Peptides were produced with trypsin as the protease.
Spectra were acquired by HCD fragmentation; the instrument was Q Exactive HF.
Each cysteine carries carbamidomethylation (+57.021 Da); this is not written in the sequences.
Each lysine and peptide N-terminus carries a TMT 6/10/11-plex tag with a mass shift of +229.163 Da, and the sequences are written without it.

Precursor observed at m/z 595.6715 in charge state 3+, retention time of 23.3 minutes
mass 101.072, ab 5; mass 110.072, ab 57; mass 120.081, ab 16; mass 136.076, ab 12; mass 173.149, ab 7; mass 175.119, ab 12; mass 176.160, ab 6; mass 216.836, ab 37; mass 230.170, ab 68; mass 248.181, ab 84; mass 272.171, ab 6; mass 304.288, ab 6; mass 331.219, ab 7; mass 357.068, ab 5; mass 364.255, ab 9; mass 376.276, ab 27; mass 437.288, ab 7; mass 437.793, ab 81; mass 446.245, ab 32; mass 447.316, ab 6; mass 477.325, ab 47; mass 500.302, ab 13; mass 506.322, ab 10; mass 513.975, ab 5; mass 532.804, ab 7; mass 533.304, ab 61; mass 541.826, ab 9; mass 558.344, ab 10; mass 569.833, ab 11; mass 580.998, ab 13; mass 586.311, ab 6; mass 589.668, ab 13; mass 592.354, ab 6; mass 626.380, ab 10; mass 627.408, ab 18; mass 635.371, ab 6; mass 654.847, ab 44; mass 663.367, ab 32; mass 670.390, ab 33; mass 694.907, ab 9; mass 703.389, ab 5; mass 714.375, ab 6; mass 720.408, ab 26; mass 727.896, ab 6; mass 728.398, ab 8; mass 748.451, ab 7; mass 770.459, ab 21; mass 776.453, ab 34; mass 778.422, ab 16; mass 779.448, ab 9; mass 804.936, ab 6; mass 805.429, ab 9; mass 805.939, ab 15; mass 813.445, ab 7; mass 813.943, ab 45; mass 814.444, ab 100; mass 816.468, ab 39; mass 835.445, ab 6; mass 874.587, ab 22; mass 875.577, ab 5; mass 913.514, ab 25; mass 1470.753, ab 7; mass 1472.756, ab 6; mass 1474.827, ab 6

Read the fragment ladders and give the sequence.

The precursor, m/z 595.6715 with charge state 3+, has neutral mass 1783.993 Da.

The y ions, taken from the C-terminus, build up from water plus a proton (19.018):
y1 376.276: +357.258 = K(+229.16)
y2 477.325: +101.049 = T
y3 592.354: +115.029 = D
y4 720.408: +128.054 = Q
y5 835.445: +115.037 = D
Subtracting the last y ion from MH+: 949.55 = an open gap

b series read N-terminus first; origin at a proton (1.007):
b1 331.219: +330.212 = T with the terminal +229.16
b2 446.245: +115.026 = D

The complement of y 835.445 lies 504.32 from b 446.245: a gap (could be F + K(+229.16), in either order)

Sequence with mass gaps: TD<gap 504.32>DQDTK.

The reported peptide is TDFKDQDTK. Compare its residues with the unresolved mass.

504.32 = FK[+229.1629] (calculated 504.326)
Its calculated mass is 1783.992 Da, and the precursor gives 1783.993.

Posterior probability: 99%
Peak assignments: y1 376.276, y2 477.325, y3 592.354, y4 720.408, y5 835.445, y7^2+ 670.390, y8^2+ 727.896, b1 331.219, b2 446.245, b5^2+ 533.304, b7^2+ 654.847, y4-17 703.389, prec-18^3+ 589.668, imm. Q 101.072, imm. F 120.081, cleaved tag 230.170, y8^2+ isotope 728.398